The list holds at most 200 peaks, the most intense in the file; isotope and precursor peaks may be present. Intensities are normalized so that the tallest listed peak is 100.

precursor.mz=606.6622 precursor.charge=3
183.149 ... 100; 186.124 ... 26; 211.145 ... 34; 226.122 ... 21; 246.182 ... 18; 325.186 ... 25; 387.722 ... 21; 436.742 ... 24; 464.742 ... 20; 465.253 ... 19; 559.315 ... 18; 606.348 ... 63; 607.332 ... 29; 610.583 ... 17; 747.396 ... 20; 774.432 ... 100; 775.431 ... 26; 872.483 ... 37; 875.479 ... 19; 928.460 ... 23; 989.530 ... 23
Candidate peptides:
  PLNVNYKNTPSSSGLVK (90%)
Theoretical neutral mass: 1816.9683 Da; Error: -1.9 ppm; Intensity explained: 59%; Backbone bonds with an ion: 7 of 16; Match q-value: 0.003
Fragment ions:
183.149 → a(2)
211.145 → b(2)
246.182 → y(2)
325.186 → b(3)
387.722 → y(8)(2+)
559.315 → y(11)(2+)
747.396 → y(14)(2+)
774.432 → y(8)
775.431 → y(8)+i
875.479 → y(9)
989.530 → y(10)

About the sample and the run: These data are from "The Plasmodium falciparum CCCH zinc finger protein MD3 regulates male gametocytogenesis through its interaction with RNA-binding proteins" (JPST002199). Conditions of this sample: organism: Plasmodium falciparum. Cleaved with trypsin. Fragmented using HCD.